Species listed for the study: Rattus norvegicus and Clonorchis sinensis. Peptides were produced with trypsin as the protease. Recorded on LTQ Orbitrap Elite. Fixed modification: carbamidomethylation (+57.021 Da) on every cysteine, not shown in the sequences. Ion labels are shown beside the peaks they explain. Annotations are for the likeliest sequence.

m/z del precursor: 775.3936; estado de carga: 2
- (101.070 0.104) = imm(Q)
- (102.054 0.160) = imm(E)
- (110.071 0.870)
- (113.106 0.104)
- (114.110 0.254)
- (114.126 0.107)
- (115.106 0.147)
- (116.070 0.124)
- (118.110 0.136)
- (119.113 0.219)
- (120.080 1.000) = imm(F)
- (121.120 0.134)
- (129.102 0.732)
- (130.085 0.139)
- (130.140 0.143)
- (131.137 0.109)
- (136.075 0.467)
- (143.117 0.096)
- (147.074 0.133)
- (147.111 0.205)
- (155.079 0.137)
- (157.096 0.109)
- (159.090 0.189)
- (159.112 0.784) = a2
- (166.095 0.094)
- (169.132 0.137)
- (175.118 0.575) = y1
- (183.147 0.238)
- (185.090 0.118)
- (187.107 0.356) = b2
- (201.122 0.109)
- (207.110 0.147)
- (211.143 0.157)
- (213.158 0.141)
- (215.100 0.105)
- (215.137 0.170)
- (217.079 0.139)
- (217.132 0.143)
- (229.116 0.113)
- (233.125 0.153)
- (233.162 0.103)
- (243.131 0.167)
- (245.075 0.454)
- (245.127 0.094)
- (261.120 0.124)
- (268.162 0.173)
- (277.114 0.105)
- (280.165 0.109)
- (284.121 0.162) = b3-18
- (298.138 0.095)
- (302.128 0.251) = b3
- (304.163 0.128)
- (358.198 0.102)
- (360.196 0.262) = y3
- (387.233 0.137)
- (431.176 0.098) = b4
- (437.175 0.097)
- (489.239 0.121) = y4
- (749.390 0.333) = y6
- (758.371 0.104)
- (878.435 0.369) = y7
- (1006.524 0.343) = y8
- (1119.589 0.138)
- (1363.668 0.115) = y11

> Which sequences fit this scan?
SVDELKEFLEQGR
Certainty: firm, 99%
Other contenders: nothing close

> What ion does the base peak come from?
mz=120.080; ion=imm(F); description=the immonium ion of phenylalanine

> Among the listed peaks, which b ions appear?
b2, b3 and b4.

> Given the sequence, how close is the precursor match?
Error -3.7 ppm vs. calculated m/z 775.3965.